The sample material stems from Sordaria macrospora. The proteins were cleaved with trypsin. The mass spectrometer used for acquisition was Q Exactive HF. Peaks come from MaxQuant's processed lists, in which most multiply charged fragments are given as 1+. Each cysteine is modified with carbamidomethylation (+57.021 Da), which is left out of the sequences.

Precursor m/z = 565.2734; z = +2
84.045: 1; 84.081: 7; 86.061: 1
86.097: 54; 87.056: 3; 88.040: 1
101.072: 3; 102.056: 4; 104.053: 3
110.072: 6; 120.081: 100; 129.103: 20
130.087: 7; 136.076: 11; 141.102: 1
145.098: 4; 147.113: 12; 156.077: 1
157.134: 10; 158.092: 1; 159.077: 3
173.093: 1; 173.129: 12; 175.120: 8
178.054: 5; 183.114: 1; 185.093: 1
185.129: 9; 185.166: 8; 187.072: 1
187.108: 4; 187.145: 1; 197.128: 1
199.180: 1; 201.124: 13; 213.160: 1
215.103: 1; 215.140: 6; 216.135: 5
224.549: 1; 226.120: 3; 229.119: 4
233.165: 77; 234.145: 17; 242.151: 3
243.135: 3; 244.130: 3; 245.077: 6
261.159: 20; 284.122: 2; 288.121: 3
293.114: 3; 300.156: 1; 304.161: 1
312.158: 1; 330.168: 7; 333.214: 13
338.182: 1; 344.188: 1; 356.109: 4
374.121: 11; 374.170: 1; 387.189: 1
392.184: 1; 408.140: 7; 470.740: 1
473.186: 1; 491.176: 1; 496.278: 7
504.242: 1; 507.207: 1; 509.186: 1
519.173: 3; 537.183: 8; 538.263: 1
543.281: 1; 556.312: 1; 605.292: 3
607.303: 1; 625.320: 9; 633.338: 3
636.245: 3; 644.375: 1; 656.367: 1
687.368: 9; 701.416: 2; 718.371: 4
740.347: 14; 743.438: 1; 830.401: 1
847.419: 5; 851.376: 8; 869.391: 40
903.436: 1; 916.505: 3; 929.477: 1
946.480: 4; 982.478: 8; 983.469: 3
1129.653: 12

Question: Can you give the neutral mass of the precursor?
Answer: Take the m/z, subtract 1.00728, multiply what remains by 2, and you get 1128.532 Da.

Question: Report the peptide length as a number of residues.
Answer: It has 9 residues.

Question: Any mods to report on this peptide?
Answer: Negative.

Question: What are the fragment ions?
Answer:
147.11 y1
234.15 y2
333.21 y3
496.28 y4
625.32 y5
740.35 y6
869.39 y7
982.48 y8
261.16 b2
129.10 y1-H2O
130.09 y1-NH3
216.14 y2-H2O
304.16 y5-H2O^2
851.38 y7-H2O
233.17 a2
187.11 int. VS
215.14 int. LE-CO
243.14 int. LE
245.08 int. ED
293.11 int. EY
356.11 int. EDE-H2O
374.12 int. EDE
374.17 int. EYV-H2O
392.18 int. EYV
408.14 int. DEY
507.21 int. DEYV
537.18 int. EDEY
84.05 imm. E-H2O
84.08 imm. K-NH3
86.10 imm. L/I
88.04 imm. D
102.06 imm. E
120.08 imm. F
136.08 imm. Y

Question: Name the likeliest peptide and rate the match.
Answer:
1. FLEDEYVSK (99%)

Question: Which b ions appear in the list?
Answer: b2.

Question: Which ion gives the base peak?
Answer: Peak at m/z 120.081, assigned imm. F: the immonium ion of phenylalanine.